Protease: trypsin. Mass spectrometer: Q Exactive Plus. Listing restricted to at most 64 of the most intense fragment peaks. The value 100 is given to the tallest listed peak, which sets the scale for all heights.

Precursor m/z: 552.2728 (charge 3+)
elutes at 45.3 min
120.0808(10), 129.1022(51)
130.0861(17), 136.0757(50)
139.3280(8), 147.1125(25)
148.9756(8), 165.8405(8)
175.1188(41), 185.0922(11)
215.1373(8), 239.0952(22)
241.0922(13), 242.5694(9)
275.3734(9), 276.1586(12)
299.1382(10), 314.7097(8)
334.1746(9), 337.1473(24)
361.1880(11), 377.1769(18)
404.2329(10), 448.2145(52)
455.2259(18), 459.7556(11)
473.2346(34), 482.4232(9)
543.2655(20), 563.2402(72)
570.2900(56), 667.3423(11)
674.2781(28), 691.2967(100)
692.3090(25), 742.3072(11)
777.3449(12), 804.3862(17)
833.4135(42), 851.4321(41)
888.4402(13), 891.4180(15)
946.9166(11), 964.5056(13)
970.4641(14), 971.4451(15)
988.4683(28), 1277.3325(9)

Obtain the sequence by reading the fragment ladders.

Precursor at m/z 552.2728 and 3+, hence neutral mass 1653.797 Da.

y series, read from the C-terminus, starting from water plus a proton (19.018):
y1 175.1188: +156.1010 = R
y3 377.1769: +202.0581 = a gap that could be A + M, or C + V, or D + S
y4 448.2145: +71.0376 = A
y5 563.2402: +115.0257 = D
y6 691.2967: +128.0565 = Q
y7 804.3862: +113.0895 = L/I
y8 891.4180: +87.0318 = S
y9 988.4683: +97.0503 = P
What is left from the last y ion to MH+: 666.34 = a gap, not read here

b series, read from the N-terminus, beginning at a proton (1.007):
b(n) 473.2346: +472.2273 = a gap, not read here
b(n) 570.2900: +97.0554 = P
b(n) 667.3423: +97.0523 = P
b(n) 851.4321: +184.0898 = a gap that could be P + S
b(n) 964.5056: +113.0735 = L/I

Result: [gap 472.2273]PPPSLQDA[gap 202.0581]R, incomplete where a mass is shown. L = Leu or Ile.

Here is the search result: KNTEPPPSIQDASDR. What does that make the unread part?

Gap 472.2273 -> KNTE (472.228)
Gap 202.0581 -> SD (202.059)
The whole peptide comes to 1653.796 Da, against 1653.797 measured.

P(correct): 99%
Assignments: 175.12 y_1; 185.09 internal PS; 334.17 b_6++; 337.15 y_6-H2O++; 377.18 y_3; 448.21 y_4; 455.23 b_4-H2O; 473.23 b_4; 543.27 y_10++; 563.24 y_5; 570.29 b_5; 667.34 b_6; 674.28 y_6-NH3; 691.30 y_6; 804.39 y_7; 833.41 b_8-H2O; 851.43 b_8; 891.42 y_8; 964.51 b_9; 970.46 y_9-H2O; 971.45 y_9-NH3; 988.47 y_9